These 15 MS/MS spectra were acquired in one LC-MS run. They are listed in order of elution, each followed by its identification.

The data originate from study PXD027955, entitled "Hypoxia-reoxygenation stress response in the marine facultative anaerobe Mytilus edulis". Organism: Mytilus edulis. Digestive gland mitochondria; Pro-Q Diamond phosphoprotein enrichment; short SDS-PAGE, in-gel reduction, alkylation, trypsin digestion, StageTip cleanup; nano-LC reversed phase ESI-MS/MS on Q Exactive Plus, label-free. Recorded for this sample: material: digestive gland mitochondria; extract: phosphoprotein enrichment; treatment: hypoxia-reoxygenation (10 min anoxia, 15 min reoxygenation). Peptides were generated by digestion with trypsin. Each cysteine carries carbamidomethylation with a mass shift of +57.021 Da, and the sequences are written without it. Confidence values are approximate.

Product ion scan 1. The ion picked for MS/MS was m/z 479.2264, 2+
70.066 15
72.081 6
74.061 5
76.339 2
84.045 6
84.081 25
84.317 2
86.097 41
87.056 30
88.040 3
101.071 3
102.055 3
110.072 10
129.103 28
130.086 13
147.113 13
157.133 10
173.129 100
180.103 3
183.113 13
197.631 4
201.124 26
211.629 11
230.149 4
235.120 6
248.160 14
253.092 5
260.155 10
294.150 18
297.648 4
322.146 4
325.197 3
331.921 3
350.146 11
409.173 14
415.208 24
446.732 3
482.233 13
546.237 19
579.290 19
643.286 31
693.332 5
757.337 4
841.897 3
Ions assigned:
mz,ion
147.113,y1
294.150,y2
409.173,y3
546.237,y4
643.286,y5
322.146,y5²⁺
757.337,y6
201.124,b2
129.103,y1-H2O
130.086,y1-NH3
230.149,y2-CH4SO
482.233,y4-CH4SO
579.290,y5-CH4SO
693.332,y6-CH4SO
183.113,b2-H2O
173.129,a2
235.120,internal PH
253.092,internal HD
350.146,internal PHD
70.066,immonium P
84.081,immonium K-NH3
86.097,immonium L/I
87.056,immonium N
88.040,immonium D
110.072,immonium H
Best match: SLNPHDM[+15.9949]K
Match probability: 0.99
Modifications: oxidation on M7; Intensity explained: 80%; Bonds covered: 6 of 7; Protein's organism: Mytilus edulis; Residues whose order the peaks leave open: S1-L2

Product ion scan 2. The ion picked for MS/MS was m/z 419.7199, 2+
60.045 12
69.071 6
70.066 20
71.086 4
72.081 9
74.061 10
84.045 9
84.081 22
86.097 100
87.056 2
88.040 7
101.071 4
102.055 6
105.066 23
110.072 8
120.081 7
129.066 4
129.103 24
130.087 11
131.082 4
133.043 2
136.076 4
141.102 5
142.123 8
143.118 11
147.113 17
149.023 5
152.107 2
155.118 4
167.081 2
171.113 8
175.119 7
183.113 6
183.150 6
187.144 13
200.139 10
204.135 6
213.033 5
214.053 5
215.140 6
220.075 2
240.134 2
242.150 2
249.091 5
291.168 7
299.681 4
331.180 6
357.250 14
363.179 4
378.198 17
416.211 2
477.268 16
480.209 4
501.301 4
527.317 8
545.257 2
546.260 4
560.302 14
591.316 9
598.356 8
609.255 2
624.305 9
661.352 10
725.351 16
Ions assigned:
mz,ion
147.113,y1
204.135,y2
291.168,y3
378.198,y4
477.268,y5
624.305,y6
725.351,y7
363.179,y7²⁺
215.140,b2
129.103,y1-H2O
130.087,y1-NH3
560.302,y6-CH4SO
661.352,y7-CH4SO
331.180,y7-CH4SO²⁺
187.144,a2
60.045,immonium S
72.081,immonium V
74.061,immonium T
84.081,immonium K-NH3
86.097,immonium L/I
Best match: ITM[+15.9949]VSSGK
Match probability: 0.99
Modifications: oxidation on M3; Intensity explained: 55%; Bonds covered: 7 of 7; Protein's organism: Mytilus edulis; Residues whose order the peaks leave open: none

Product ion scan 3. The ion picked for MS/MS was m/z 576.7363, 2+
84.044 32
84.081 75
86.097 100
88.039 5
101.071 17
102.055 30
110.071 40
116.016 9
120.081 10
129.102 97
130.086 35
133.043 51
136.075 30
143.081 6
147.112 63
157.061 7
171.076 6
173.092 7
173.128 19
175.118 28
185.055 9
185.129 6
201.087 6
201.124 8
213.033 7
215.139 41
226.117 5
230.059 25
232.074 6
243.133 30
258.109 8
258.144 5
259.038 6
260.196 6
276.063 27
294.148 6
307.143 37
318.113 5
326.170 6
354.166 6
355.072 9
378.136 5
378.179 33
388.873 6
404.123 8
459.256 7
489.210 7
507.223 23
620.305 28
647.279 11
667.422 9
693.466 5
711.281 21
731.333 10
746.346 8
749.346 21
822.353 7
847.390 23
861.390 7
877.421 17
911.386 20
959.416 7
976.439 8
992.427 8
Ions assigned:
mz,ion
147.112,y1
307.143,y2
378.179,y3
507.223,y4
620.305,y5
749.346,y6
992.427,y8
276.063,b2
404.123,b3
129.102,y1-H2O
130.086,y1-NH3
489.210,y4-H2O
731.333,y6-H2O
133.043,a1
84.044,immonium E-H2O
84.081,immonium K-NH3
86.097,immonium L/I
88.039,immonium D
101.071,immonium Q
102.055,immonium E
Best match: CDQELEACK
Match probability: 0.99
Modifications: only the fixed ones; Intensity explained: 57%; Bonds covered: 8 of 8; Residues whose order the peaks leave open: none

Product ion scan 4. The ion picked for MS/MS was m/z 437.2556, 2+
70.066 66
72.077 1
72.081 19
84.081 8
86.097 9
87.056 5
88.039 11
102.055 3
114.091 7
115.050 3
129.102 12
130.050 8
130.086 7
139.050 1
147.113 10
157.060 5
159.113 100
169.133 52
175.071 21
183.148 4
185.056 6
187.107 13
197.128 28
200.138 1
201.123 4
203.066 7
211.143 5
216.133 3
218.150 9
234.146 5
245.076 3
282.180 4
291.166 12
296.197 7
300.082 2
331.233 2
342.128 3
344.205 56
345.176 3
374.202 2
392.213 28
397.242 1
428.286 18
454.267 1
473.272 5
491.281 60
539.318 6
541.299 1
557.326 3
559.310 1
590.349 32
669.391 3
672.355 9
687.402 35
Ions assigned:
mz,ion
147.113,y1
234.146,y2
291.166,y3
392.213,y4
491.281,y5
590.349,y6
687.402,y7
344.205,y7²⁺
187.107,b2
129.102,y1-H2O
130.086,y1-NH3
216.133,y2-H2O
374.202,y4-H2O
473.272,y5-H2O
669.391,y7-H2O
159.113,a2
169.133,internal VP-CO
197.128,internal VP
201.123,internal VT
296.197,internal VPV
345.176,internal VTGS
397.242,internal PVVT
454.267,internal PVVTG
541.299,internal PVVTGS
70.066,immonium P
72.081,immonium V
84.081,immonium K-NH3
Best match: SVPVVTGSK
Match probability: 0.99
Modifications: none; Intensity explained: 78%; Bonds covered: 7 of 8; Protein's organism: Mytilus edulis; Residues whose order the peaks leave open: S1-V2
Another precursor seems to contribute: DSDEPLAK [z=2] - b2 203.066, y2 218.150, y3 331.233, y4 428.286, y5 557.326, y6 672.355

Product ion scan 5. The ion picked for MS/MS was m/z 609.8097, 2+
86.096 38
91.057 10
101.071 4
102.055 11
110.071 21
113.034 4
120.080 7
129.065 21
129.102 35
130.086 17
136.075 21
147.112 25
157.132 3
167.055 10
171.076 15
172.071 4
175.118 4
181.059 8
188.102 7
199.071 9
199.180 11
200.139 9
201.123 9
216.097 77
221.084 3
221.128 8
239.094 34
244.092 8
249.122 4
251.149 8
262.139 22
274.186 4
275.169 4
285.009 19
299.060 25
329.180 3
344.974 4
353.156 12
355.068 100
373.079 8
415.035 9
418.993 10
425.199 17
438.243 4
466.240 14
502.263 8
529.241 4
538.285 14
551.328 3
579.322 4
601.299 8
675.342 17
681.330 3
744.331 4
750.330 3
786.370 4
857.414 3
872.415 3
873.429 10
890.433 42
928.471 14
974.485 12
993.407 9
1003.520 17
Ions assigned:
mz,ion
147.112,y1
262.139,y2
425.199,y3
538.285,y4
675.342,y5
890.433,y7
1003.520,y8
502.263,y8²⁺
216.097,b2
329.180,b3
681.330,b6
129.102,y1-H2O
130.086,y1-NH3
786.370,y6-NH3
872.415,y7-H2O
199.071,b2-NH3
188.102,a2
601.299,parent-NH3²⁺
201.123,internal LS
251.149,internal HL
353.156,internal SQH
466.240,internal LSQH
529.241,internal HLYD
86.096,immonium L/I
101.071,immonium Q
110.071,immonium H
136.075,immonium Y
Best match: TNLSQHLYDK
Match probability: 0.99
Modifications: none; Intensity explained: 52%; Bonds covered: 7 of 9; Protein's organism: Mytilus edulis; Residues whose order the peaks leave open: T1-N2, S4-Q5

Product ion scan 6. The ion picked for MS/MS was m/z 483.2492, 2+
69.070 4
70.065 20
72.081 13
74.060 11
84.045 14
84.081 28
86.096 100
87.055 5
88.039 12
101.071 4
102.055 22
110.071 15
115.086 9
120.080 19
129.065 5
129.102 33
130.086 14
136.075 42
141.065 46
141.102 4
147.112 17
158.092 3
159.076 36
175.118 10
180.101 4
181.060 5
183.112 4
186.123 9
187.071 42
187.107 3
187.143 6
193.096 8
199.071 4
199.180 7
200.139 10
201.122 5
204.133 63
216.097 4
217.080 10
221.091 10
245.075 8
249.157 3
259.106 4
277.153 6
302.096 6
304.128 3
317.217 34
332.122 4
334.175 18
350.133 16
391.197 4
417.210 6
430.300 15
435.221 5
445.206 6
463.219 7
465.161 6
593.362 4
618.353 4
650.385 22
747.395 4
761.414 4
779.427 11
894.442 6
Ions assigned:
mz,ion
147.112,y1
204.133,y2
317.217,y3
430.300,y4
593.362,y5
650.385,y6
779.427,y7
187.071,b2
129.102,y1-H2O
130.086,y1-NH3
186.123,y2-H2O
187.107,y2-NH3
761.414,y7-H2O
159.076,a2
193.096,internal GY-CO
217.080,internal DE-CO
221.091,internal GY
245.075,internal DE
249.157,internal YL-CO
277.153,internal YL
302.096,internal DEG
332.122,internal EGY-H2O
334.175,internal GYL
350.133,internal EGY
463.219,internal EGYL
465.161,internal DEGY
84.045,immonium E-H2O
84.081,immonium K-NH3
86.096,immonium L/I
88.039,immonium D
102.055,immonium E
136.075,immonium Y
Best match: ADEGYLIGK
Match probability: 0.99
Modifications: none; Intensity explained: 71%; Bonds covered: 7 of 8; Protein's organism: Mytilus edulis; Residues whose order the peaks leave open: A1-D2

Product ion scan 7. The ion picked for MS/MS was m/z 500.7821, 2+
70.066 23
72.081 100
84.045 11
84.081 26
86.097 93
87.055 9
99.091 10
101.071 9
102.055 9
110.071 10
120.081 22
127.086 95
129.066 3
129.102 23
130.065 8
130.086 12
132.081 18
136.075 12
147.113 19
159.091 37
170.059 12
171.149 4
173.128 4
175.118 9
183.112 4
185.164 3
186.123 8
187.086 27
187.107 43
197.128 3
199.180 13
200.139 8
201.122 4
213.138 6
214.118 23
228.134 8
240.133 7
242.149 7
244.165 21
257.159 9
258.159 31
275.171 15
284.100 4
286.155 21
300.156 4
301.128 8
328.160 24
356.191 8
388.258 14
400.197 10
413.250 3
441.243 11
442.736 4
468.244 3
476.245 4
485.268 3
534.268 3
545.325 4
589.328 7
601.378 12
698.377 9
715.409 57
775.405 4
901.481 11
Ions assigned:
mz,ion
147.113,y1
275.171,y2
388.258,y3
715.409,y6
901.481,y7
286.155,b2
400.197,b3
129.102,y1-H2O
130.086,y1-NH3
257.159,y2-H2O
485.268,y4-NH3
698.377,y6-NH3
442.736,y7-NH3²⁺
258.159,a2
186.123,internal NV-CO
200.139,internal NL-CO
214.118,internal NV
228.134,internal NL
242.149,internal LQ
301.128,internal WN
328.160,internal NVN
356.191,internal NLQ
441.243,internal NVNL
72.081,immonium V
84.045,immonium Q-NH3
84.081,immonium K-NH3
86.097,immonium L/I
87.055,immonium N
101.071,immonium Q
159.091,immonium W
Best match: VWNVNLQK
Match probability: 0.99
Modifications: none; Intensity explained: 60%; Bonds covered: 6 of 7; Protein's organism: Mytilus edulis; Residues whose order the peaks leave open: V4-N5

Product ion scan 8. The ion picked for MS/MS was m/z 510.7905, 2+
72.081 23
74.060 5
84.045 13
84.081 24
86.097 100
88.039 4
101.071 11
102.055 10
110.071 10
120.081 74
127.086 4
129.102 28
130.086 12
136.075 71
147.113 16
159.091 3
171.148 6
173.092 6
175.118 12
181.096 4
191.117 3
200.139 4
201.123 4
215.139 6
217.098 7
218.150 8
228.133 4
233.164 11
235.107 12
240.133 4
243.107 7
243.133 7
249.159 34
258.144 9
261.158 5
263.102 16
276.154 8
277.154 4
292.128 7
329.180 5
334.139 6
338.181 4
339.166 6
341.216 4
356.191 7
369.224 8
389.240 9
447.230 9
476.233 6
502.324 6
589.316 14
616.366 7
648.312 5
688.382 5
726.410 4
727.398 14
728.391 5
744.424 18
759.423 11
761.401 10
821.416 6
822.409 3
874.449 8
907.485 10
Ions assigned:
mz,ion
147.113,y1
276.154,y2
389.240,y3
502.324,y4
616.366,y5
744.424,y6
907.485,y7
277.154,b2
129.102,y1-H2O
130.086,y1-NH3
258.144,y2-H2O
726.410,y6-H2O
727.398,y6-NH3
728.391,b6-NH3
249.159,a2
200.139,internal NL-CO
215.139,internal LE-CO
228.133,internal NL
243.107,internal QN
243.133,internal LE
292.128,internal YQ
341.216,internal NLL
356.191,internal QNL
84.045,immonium E-H2O
84.081,immonium K-NH3
86.097,immonium L/I
101.071,immonium Q
102.055,immonium E
136.075,immonium Y
Best match: LYQNLLEK
Match probability: 0.99
Modifications: none; Intensity explained: 58%; Bonds covered: 7 of 7; Protein's organism: Mytilus edulis; Residues whose order the peaks leave open: none
Another precursor seems to contribute: FDAVLEEAK [z=2] - y2 218.150, b2 263.102, b3 334.139, y4 476.233, y5 589.316, y6 688.382, y7 759.423, y8 874.449

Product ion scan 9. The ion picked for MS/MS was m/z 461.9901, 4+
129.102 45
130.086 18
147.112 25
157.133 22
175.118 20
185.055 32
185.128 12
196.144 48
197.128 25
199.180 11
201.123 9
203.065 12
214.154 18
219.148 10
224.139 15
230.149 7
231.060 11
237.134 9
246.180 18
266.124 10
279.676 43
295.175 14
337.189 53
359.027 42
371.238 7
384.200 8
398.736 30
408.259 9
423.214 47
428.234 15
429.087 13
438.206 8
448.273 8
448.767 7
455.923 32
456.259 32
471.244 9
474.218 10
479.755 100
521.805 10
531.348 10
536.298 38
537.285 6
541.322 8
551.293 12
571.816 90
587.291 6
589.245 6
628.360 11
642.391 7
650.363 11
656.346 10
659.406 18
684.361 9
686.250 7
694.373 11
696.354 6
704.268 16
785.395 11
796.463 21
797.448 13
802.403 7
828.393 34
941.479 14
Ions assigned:
mz,ion
147.112,y1
246.180,y2
531.348,y5
659.406,y6
796.463,y7
398.736,y7²⁺
448.273,y8²⁺
521.805,y9²⁺
231.060,b2
589.245,b5
704.268,b6
129.102,y1-H2O
130.086,y1-NH3
684.361,y12-H2O²⁺
203.065,a2
Best match: DDTKEDVFVHQTAIVK
Match probability: 0.99
Modifications: none; Intensity explained: 20%; Bonds covered: 10 of 15; Residues whose order the peaks leave open: T3-E5, T12-I14

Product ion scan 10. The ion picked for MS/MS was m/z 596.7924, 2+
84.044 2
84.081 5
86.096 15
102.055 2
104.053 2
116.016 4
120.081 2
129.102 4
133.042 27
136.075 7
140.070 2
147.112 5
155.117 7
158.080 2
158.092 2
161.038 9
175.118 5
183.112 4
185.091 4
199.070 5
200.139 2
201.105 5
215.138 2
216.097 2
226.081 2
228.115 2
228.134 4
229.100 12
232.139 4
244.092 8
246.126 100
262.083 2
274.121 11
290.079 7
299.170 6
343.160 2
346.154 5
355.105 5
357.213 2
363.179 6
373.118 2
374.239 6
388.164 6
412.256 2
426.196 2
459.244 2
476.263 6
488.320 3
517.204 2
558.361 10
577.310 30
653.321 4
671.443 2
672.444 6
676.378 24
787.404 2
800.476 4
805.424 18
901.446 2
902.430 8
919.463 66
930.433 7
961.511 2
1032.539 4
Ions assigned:
mz,ion
175.118,y1
232.139,y2
363.179,y3
476.263,y4
577.310,y5
676.378,y6
805.424,y7
919.463,y8
1032.539,y9
274.121,b2
388.164,b3
517.204,b4
158.092,y1-NH3
346.154,y3-NH3
787.404,y7-H2O
901.446,y8-H2O
902.430,y8-NH3
133.042,a1
246.126,a2
200.139,internal IN-CO
215.138,internal TL
216.097,internal NE-CO
226.081,internal NE-H2O
228.134,internal IN
244.092,internal NE
343.160,internal NEV
84.044,immonium E-H2O
86.096,immonium L/I
102.055,immonium E
104.053,immonium M
Best match: CINEVTLMGR
Match probability: 0.99
Modifications: only the fixed ones; Intensity explained: 71%; Bonds covered: 9 of 9; Protein's organism: Mytilus edulis; Residues whose order the peaks leave open: none

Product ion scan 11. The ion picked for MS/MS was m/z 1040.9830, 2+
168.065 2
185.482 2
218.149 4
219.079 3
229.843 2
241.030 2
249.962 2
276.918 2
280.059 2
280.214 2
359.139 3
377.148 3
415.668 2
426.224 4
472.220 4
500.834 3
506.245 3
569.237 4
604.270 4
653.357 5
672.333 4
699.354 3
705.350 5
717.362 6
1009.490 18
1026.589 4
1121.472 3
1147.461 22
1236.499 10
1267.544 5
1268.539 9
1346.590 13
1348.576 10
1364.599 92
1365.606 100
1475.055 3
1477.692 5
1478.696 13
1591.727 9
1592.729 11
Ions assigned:
mz,ion
218.149,y2
705.350,y6
1267.544,y11
1364.599,y12
1477.692,y13
1591.727,y14
219.079,b2
377.148,b4
604.270,b6
717.362,b7
1346.590,y12-H2O
359.139,b4-H2O
472.220,b5-H2O
653.357,b7-CH4SO
699.354,b7-H2O
1365.606,y12 M+1
1592.729,y14 M+1
Best match: AM[+15.9949]GTLNIPFGENDRESDAK
Match probability: 0.90
Modifications: oxidation on M2; Intensity explained: 68%; Bonds covered: 8 of 18; Protein's organism: Mytilus edulis; Residues whose order the peaks leave open: A1-M2, G3-T4, F9-D13, R14-D17, A18-K19

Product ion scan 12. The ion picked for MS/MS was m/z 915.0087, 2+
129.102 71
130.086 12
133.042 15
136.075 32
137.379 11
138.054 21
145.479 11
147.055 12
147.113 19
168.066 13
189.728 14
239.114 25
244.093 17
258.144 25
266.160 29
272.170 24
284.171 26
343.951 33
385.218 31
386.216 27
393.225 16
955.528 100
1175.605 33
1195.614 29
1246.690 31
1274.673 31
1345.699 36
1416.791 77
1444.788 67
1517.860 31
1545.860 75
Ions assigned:
mz,ion
147.113,y1
284.171,y2
385.218,y3
955.528,b9
1175.605,b11
1274.673,b12
1444.788,b14
1545.860,b15
129.102,y1-H2O
130.086,y1-NH3
266.160,y2-H2O
1246.690,a12
1416.791,a14
239.114,internal TH
136.075,immonium Y
Best match: GLVFRPIGDYGVAVTHK
Match probability: 0.90
Modifications: none; Intensity explained: 66%; Bonds covered: 6 of 16; Residues whose order the peaks leave open: G1-D9, Y10-G11, A13-V14

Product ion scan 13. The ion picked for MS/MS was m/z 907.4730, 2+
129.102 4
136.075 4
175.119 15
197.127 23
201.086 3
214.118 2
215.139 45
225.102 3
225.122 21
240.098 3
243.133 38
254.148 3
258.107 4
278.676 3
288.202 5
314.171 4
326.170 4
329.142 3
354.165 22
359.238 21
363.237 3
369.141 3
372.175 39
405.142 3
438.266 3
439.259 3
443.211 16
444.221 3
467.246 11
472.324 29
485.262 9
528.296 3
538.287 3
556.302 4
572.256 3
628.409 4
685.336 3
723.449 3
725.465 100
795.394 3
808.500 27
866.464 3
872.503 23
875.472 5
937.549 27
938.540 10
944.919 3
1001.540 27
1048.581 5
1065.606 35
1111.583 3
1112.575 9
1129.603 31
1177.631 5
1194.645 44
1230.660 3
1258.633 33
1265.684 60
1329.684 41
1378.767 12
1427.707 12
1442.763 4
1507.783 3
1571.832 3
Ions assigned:
mz,ion
175.119,y1
288.202,y2
359.238,y3
472.324,y4
628.409,y6
725.465,y7
872.503,y8
1001.540,y9
1129.603,y10
1258.633,y11
1329.684,y12
1442.763,y13
243.133,b2
372.175,b3
485.262,b4
556.302,b5
685.336,b6
808.500,y8-CH4SO
937.549,y9-CH4SO
1065.606,y10-CH4SO
1111.583,y10-H2O
1112.575,y10-NH3
1194.645,y11-CH4SO
1265.684,y12-CH4SO
1378.767,y13-CH4SO
225.122,b2-H2O
354.165,b3-H2O
467.246,b4-H2O
538.287,b5-H2O
795.394,b7-H2O
215.139,a2
875.472,parent-CH4SO²⁺
201.086,internal AE
240.098,internal EQ-H2O
254.148,internal PGV
258.107,internal EQ
314.171,internal EIA
329.142,internal AEQ
405.142,internal QEM[+15.9949]
443.211,internal EIAE
Best match: EIEIAEQEM[+15.9949]PGVIALR
Match probability: 0.99
Modifications: oxidation on M9; Intensity explained: 88%; Bonds covered: 13 of 15; Protein's organism: Mytilus edulis; Residues whose order the peaks leave open: E1-I2, G11-V12

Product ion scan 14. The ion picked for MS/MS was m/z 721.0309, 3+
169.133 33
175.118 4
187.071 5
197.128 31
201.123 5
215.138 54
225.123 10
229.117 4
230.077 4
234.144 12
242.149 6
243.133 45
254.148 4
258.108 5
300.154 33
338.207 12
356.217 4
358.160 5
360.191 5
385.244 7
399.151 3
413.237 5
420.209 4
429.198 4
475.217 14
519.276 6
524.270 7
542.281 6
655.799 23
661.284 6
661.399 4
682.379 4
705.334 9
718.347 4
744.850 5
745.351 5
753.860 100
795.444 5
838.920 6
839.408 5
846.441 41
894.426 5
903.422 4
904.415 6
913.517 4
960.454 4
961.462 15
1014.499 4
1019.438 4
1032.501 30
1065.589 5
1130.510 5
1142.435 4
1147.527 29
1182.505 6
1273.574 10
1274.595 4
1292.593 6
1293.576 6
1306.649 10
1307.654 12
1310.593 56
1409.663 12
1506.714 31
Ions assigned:
mz,ion
234.144,y2
420.209,y4
519.276,y5
846.441,y8
961.462,y9
1032.501,y10
1147.527,y11
1310.593,y12
655.799,y12²⁺
1409.663,y13
705.334,y13²⁺
1506.714,y14
753.860,y14²⁺
838.920,y16²⁺
243.133,b2
356.217,b3
542.281,b5
1014.499,y10-H2O
1130.510,y11-NH3
1292.593,y12-H2O
1293.576,y12-NH3
744.850,y14-H2O²⁺
745.351,y14-NH3²⁺
894.426,y17-H2O²⁺
225.123,b2-H2O
338.207,b3-H2O
524.270,b5-H2O
215.138,a2
169.133,internal PV-CO
187.071,internal EG
197.128,internal PV
300.154,internal LEG
360.191,internal PVY
413.237,internal LLEG
475.217,internal PVYD
661.284,internal PVYDAD
Best match: ELLEGIPVYDADGNRVGESK
Match probability: 0.99
Modifications: none; Intensity explained: 82%; Bonds covered: 14 of 19; Protein's organism: Mytilus edulis; Residues whose order the peaks leave open: E1-L2, G13-R15, G17-E18, S19-K20

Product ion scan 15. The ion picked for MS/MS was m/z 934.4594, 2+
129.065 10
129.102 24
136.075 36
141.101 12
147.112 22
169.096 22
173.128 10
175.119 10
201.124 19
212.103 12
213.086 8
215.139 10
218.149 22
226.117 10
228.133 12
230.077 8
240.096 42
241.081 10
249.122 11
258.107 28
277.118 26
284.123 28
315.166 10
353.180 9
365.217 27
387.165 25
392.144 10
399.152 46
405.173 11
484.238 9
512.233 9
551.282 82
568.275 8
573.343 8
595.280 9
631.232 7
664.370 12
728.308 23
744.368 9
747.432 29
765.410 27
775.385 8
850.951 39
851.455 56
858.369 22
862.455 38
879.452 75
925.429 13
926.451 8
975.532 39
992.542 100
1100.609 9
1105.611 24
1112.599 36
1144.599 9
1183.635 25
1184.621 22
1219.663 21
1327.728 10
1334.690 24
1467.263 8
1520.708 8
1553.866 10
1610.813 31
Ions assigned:
mz,ion
147.112,y1
218.149,y2
365.217,y3
551.282,y5
664.370,y6
765.410,y7
879.452,y8
992.542,y9
1105.611,y10
1219.663,y11
1334.690,y12
1610.813,y14
258.107,b2
405.173,b3
129.102,y1-H2O
201.124,y2-NH3
240.096,b2-H2O
241.081,b2-NH3
387.165,b3-H2O
631.232,b5-H2O
215.139,internal TI
228.133,internal NI
230.077,internal DN
249.122,internal FE-CO
277.118,internal FE
392.144,internal FED
Best match: EQFEDNIINTIGEFAK
Match probability: 0.99
Modifications: none; Intensity explained: 51%; Bonds covered: 13 of 15; Protein's organism: Mytilus edulis; Residues whose order the peaks leave open: E1-Q2, G12-E13